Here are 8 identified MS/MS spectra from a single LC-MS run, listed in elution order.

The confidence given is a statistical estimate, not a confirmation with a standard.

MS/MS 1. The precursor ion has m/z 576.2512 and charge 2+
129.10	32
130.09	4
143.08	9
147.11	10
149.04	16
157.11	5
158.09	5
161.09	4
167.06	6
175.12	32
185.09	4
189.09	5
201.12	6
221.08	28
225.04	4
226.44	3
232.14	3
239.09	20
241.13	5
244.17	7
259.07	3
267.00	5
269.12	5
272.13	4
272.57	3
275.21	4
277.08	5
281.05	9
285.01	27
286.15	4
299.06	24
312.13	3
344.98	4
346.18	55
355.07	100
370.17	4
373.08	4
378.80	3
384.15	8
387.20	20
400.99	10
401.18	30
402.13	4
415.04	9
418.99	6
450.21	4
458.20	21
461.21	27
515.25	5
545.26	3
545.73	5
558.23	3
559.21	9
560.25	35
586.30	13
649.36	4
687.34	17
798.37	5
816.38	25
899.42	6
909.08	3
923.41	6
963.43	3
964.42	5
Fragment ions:
y(1) +R 175.12
y(3) +PD 387.20
y(4) +Q 515.25
y(5) +A 586.30
y(6) +T 687.34
y(7) +E 816.38
y(8) +M(+15.99) 963.43
b(2) +ST 189.09
y(1)-H2O 157.11
y(1)-NH3 158.09
y(2)-H2O 272.13
y(3)-NH3 370.17
y(7)-H2O 798.37
y(8)-CH4SO 899.42
a(2) 161.09
Proposed peptide: STM(+15.99)ETAQPDR (confident, 99%)
Formula: C44H74N14O20S
Calculated mass: 1150.4925 Da
Bond coverage: 7 of 9
Neutral mass: 1150.488 Da

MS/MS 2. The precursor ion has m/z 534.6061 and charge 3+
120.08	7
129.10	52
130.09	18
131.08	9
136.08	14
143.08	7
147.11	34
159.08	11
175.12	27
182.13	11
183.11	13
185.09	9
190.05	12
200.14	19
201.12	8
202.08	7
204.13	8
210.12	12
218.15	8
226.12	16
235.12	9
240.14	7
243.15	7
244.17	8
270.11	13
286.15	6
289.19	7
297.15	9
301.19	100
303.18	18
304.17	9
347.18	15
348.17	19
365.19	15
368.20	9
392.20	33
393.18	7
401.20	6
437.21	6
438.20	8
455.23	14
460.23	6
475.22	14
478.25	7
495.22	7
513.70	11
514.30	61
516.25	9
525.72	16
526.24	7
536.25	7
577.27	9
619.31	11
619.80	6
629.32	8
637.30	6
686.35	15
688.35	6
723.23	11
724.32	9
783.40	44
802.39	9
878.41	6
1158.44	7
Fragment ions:
y(1) +K 147.11
y(2) +A 218.15
y(3) +A 289.19
y(5) +PQ 514.30
y(6) +D 629.32
y(7) +G 686.35
y(8) +P 783.40
y(8)^2 392.20
y(12)^2 619.31
b(3) +QVH 365.19
b(5) +PD 577.27
y(1)-H2O 129.10
y(1)-NH3 130.09
y(2)-NH3 201.12
b(2)-H2O 210.12
b(3)-H2O 347.18
b(3)-NH3 348.17
b(6)-NH3 688.35
b(7)-NH3 802.39
b(7)-H2O^2 401.20
b(9)-H2O^2 478.25
b(10)-NH3^2 536.25
a(2) 200.14
internal-AA 143.08
internal-PQ 226.12
internal-HP 235.12
internal-KN 243.15
internal-PGD 270.11
internal-PQA 297.15
internal-PDKN 455.23
internal-PGDPQ 495.22
Proposed peptide: QVHPDKNPGDPQAAK (confident, 99%)
Formula: C68H108N22O23
Calculated mass: 1600.7958 Da
Bond coverage: 9 of 14
Organism: Arabidopsis thaliana
Neutral mass: 1600.796 Da

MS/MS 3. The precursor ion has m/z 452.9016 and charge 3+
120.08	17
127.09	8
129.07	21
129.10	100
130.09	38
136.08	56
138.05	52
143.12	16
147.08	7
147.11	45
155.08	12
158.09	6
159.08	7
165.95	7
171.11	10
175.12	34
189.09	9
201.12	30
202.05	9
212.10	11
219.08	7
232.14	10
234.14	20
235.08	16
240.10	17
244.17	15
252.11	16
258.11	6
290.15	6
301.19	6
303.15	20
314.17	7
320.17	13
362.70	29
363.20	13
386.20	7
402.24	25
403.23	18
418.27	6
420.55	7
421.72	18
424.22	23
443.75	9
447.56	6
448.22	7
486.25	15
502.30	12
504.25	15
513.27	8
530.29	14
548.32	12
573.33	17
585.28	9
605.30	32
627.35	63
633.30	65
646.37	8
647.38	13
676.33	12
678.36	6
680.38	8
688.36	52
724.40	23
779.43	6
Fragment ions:
y(1) +K 147.11
y(2) +P 244.17
y(3) +G 301.19
y(4) +T 402.24
y(5) +Q 530.29
y(6) +P 627.35
y(6)^2 314.17
y(7) +P 724.40
y(7)^2 362.70
b(2) +YR 320.17
b(4) +PS 504.25
b(5) +E 633.30
y(1)-H2O 129.10
y(1)-NH3 130.09
y(5)-NH3 513.27
b(2)-NH3 303.15
b(4)-H2O 486.25
a(5) 605.30
internal-PPQT 424.22
immonium Y 136.08
Proposed peptide: YRPSEPPQTGPK (confident, 99%)
Formula: C60H93N17O19
Calculated mass: 1355.6834 Da
Bond coverage: 9 of 11
Neutral mass: 1355.683 Da

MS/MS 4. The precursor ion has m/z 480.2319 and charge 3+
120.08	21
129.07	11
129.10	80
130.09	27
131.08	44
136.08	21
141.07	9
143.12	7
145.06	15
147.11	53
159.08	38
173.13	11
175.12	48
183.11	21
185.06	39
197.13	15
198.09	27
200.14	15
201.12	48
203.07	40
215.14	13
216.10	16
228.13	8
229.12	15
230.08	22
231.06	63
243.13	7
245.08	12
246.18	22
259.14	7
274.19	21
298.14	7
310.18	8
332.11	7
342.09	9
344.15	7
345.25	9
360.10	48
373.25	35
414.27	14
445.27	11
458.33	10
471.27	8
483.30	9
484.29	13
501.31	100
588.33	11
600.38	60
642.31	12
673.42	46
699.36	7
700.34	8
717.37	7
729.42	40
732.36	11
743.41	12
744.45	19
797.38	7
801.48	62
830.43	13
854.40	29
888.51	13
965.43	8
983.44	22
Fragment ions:
y(1) +R 175.12
y(6) 797.38
y(7) +G 854.40
y(8) +E 983.44
b(2) +ID 229.12
b(6) 642.31
y(8)-H2O 965.43
a(2) 201.12
immonium Y 136.08
Proposed peptide: IDNLEGSDEYKR (fairly confident, 90%)
Formula: C60H95N17O24
Calculated mass: 1437.6736 Da
Bond coverage: 5 of 11
Neutral mass: 1437.674 Da
Probable second peptide in the scan: ASGASQLVVK, 2+, precursor 480.28. Ions: y(1) 147.11, b(2) 159.08, b(3) 216.10, y(2) 246.18, y(3) 345.25, y(4) 458.33, y(6) 673.42, y(8) 801.48, y(9) 888.51

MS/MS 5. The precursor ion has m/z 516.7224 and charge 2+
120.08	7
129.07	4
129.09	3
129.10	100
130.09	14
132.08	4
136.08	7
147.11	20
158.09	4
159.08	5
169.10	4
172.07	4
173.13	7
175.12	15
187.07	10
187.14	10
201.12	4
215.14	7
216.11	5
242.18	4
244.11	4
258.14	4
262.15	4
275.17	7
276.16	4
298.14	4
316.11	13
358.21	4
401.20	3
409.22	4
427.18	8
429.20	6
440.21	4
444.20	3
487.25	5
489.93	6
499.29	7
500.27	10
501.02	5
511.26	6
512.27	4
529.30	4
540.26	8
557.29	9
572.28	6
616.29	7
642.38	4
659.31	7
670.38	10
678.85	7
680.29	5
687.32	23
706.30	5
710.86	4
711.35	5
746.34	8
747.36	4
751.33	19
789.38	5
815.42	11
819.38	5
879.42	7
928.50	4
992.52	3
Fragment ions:
y(1) +R 175.12
y(2) +S 262.15
y(3) +F 409.22
y(4) +Y 572.28
y(5) +S 659.31
y(6) +S 746.34
b(3) +GGG 172.07
y(1)-NH3 158.09
immonium F 120.08
immonium Y 136.08
Proposed peptide: GGGDSSYFSR (fairly confident, 90%)
Formula: C43H61N13O17
Calculated mass: 1031.4308 Da
Bond coverage: 7 of 9
Neutral mass: 1031.430 Da

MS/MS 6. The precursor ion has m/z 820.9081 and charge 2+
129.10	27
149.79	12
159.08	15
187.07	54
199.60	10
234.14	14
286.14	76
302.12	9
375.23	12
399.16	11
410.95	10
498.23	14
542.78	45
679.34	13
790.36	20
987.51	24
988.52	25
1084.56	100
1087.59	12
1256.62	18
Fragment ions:
y(2) +SK 234.14
y(10) 987.51
y(11) +P 1084.56
y(11)^2 542.78
y(13) +GD 1256.62
b(2) +DA 187.07
b(3) +V 286.14
y(1)-H2O 129.10
a(2) 159.08
y(10) isotope 988.52
Proposed peptide: DAVVGDPPAAAVETNSK (fairly confident, 90%)
Formula: C69H113N19O27
Calculated mass: 1639.8053 Da
Bond coverage: 6 of 16
Neutral mass: 1639.802 Da

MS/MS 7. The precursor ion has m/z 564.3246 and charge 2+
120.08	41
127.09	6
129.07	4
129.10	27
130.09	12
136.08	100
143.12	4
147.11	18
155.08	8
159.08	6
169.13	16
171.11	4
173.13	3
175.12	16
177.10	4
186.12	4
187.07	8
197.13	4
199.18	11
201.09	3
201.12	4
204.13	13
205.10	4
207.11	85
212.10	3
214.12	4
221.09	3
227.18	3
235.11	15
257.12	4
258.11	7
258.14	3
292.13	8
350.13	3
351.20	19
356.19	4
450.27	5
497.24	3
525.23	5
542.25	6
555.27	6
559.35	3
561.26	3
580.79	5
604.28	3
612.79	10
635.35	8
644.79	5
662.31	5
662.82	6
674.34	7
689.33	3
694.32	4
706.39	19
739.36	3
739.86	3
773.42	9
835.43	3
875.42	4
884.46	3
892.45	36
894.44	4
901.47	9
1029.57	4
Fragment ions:
y(1) +R 175.12
y(4) +EQE 561.26
y(5) +I 674.34
y(6) +V 773.42
y(7) +Q 901.47
b(2) +II 227.18
y(7)-NH3 884.46
a(2) 199.18
Proposed peptide: IIQVIEQER (fairly confident, 90%)
Formula: C49H86N14O16
Calculated mass: 1126.6346 Da
Bond coverage: 5 of 8
Neutral mass: 1126.635 Da

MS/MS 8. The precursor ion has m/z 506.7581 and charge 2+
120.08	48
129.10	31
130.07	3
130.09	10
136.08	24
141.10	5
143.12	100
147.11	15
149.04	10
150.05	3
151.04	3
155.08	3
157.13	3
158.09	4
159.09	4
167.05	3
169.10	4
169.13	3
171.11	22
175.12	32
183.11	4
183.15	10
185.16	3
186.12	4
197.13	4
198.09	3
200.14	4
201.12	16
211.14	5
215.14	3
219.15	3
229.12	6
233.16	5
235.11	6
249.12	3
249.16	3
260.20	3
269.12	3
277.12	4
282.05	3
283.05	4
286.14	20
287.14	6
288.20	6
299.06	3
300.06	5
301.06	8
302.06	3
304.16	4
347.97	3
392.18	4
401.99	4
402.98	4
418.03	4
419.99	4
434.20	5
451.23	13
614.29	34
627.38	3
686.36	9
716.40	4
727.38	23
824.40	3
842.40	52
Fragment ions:
y(1) +R 175.12
y(2) +E 304.16
y(3) +F 451.23
y(4) +Y 614.29
y(5) +L 727.38
y(6) +D 842.40
b(2) +GI 171.11
b(3) +D 286.14
y(1)-NH3 158.09
y(2)-NH3 287.14
y(3)-NH3 434.20
y(6)-H2O 824.40
a(2) 143.12
internal-ID-CO 201.12
internal-ID 229.12
internal-FE-CO 249.12
internal-FE 277.12
internal-DLY 392.18
immonium F 120.08
immonium Y 136.08
Proposed peptide: GIDLYFER (confident, 99%)
Formula: C47H69N11O14
Calculated mass: 1011.5025 Da
Bond coverage: 6 of 7
Neutral mass: 1011.502 Da

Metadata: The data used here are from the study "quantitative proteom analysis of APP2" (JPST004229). The sample is from Arabidopsis thaliana. The study examines how Rubisco large subunit (RbcL) in Arabidopsis is processed at its N-terminus by chloroplast aminopeptidases (MetAP1C, AMPP2) and the acetyltransferase GNAT7. It asks how disrupting this pathway affects Rubisco assembly, stimulation and stability. This dataset is a quantitative proteome analysis related to AMPP2. Protease: trypsin. Fragmentation: HCD; instrument: Orbitrap Exploris 480.